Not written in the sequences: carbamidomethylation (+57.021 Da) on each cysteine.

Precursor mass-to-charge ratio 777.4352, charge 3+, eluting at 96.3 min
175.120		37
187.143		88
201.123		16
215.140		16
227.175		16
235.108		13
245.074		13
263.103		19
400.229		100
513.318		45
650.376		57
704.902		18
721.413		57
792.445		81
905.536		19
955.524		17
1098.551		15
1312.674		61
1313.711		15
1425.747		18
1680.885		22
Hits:
  TLDENRLLLEDLLAAHLPGAR, firm, 99%
PTMs: none; Monoisotopic mass: 2329.2754 Da; Share of listed intensity explained: 82%; Bond coverage: 10 of 20; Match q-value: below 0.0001; Order taken from the database: T1-L2, D3-L8, L9-D11, P18-A20
Annotated peaks:
175.120		37 [y1]
187.143		88 [a2]
201.123		16 [?]
215.140		16 [b2]
227.175		16 [LL internal]
235.108		13 [?]
245.074		13 [?]
263.103		19 [?]
400.229		100 [y4]
513.318		45 [y5]
650.376		57 [y6]
704.902		18 [?]
721.413		57 [y7]
792.445		81 [y8]
905.536		19 [y9]
955.524		17 [b8]
1098.551		15 [?]
1312.674		61 [b11]
1313.711		15 [?]
1425.747		18 [b12]
1680.885		22 [?]

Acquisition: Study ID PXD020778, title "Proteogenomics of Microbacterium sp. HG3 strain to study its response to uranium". Material from Microbacterium sp. was analysed. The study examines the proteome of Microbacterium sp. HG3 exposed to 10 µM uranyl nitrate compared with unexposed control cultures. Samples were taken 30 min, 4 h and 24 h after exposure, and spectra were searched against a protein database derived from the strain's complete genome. Sample details: strain: HG3. The peptides come from proteins digested with trypsin. The instrument in this experiment was Q Exactive HF.